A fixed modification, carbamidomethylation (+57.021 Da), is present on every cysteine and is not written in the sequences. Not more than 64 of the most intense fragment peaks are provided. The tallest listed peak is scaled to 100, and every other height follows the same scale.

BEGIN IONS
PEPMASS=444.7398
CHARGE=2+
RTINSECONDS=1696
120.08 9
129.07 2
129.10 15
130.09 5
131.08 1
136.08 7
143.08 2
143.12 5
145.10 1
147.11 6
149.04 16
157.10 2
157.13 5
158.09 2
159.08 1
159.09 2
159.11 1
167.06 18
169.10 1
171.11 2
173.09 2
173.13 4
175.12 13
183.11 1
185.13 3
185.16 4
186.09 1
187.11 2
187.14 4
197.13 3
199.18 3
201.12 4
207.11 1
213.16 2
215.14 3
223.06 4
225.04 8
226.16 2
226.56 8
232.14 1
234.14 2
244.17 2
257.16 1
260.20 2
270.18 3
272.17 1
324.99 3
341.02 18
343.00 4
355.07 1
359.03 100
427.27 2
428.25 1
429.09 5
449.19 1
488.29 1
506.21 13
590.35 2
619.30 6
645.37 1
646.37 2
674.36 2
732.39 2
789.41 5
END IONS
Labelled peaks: 175.12 (y1 +R) | 232.14 (y2 +G) | 449.19 (y4 +CG) | 506.21 (y5 +G) | 619.30 (y6 +I) | 732.39 (y7 +L) | 789.41 (y8 +G) | 157.10 (b2 +VG) | 270.18 (b3 +L) | 158.09 (y1-NH3) | 129.10 (a2)
Top candidate: VGLIGCGGR
P(correct): 0.99
Modifications: only the fixed ones; Chemical formula: C36H65N13O11S; Precursor error: +0.4 ppm; Order taken from the database: C6-G7

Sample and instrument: Conditions of this sample: material: tomb wall material. Protein digestion was performed with trypsin. Data were collected on Orbitrap Exploris 480.